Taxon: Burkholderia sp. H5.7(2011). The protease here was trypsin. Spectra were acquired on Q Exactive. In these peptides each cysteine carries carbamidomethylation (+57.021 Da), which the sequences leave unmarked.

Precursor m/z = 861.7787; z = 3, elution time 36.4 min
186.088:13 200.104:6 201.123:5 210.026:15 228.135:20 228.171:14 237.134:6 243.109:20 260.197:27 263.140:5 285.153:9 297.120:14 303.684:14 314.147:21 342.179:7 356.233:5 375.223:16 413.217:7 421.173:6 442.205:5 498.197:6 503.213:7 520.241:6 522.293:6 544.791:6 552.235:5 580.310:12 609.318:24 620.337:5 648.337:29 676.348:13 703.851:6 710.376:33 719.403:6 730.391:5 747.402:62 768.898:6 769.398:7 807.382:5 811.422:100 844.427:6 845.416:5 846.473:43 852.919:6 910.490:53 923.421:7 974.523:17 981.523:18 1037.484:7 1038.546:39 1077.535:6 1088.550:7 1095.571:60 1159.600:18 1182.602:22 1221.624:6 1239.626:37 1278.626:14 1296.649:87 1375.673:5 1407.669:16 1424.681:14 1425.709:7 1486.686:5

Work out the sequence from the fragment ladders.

Charge 3+ and m/z 861.7787 put the neutral mass of the precursor at 2582.314 Da.

y ions in order from the C-terminus, measured from water plus a proton (19.018):
y2 260.197: +241.179 = a gap (could be K + L/I, in either order)
y3 375.223: +115.026 = D
y4 522.293: +147.070 = F
y5 609.318: +87.025 = S
y6 710.376: +101.058 = T
y7 811.422: +101.046 = T
y8 910.490: +99.068 = V
y9 981.523: +71.033 = A
y10 1038.546: +57.023 = G
y11 1095.571: +57.025 = G
y12 1182.602: +87.031 = S
y13 1239.626: +57.024 = G
y14 1296.649: +57.023 = G
Subtracting the last y ion from MH+: 1286.67 = unidentified residues

From the N-terminus, the b series, with one proton (1.007) as its origin:
b2 228.171: +227.164 = a gap (could be K + V, in either order)
b3 356.233: +128.062 = Q
b5 648.337: +292.104 = a gap (could be E + Y, in either order)
b6 747.402: +99.065 = V
b7 846.473: +99.071 = V
b8 974.523: +128.050 = Q
b10 1159.600: +185.077 = a gap (could be A + N, or G + Q, in either order)

b 1159.600 plus y 1296.649 differs from the neutral mass plus two protons by 128.08 = Q

Combined: {227.164}Q{292.104}VVQ{185.077}QGGSGGAVTTSFD{241.179}. These steps give only the mass of each gap.

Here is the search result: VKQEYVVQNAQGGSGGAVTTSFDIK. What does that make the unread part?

227.164 = VK (calculated 227.163)
292.104 = EY (calculated 292.106)
185.077 = NA (calculated 185.080)
241.179 = IK (calculated 241.179)
Whole peptide: calculated 2582.298 Da, measured 2582.314.

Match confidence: 99%
Fragment annotation: int(NA) at 186.088, int(AQ) at 200.104, int(VT) at 201.123, int(VQ) at 228.135, b2 at 228.171, int(QN) at 243.109, y2 at 260.197, int(YV) at 263.140, int(QNA) at 314.147, int(VQN) at 342.179, b3 at 356.233, y3 at 375.223, int(VQNA) at 413.217, int(QEY) at 421.173, int(QNAQ) at 442.205, int(QEYV) at 520.241, y4 at 522.293, b9++ at 544.791, b10++ at 580.310, y5 at 609.318, a5 at 620.337, b5 at 648.337, y15-H2O++ at 703.851, y6 at 710.376, b6 at 747.402, y7 at 811.422, b7 at 846.473, y8 at 910.490, b8 at 974.523, y9 at 981.523, y10 at 1038.546, y11 at 1095.571, b10 at 1159.600, y12 at 1182.602, y13-H2O at 1221.624, y13 at 1239.626, y14-H2O at 1278.626, y14 at 1296.649, y15-NH3 at 1407.669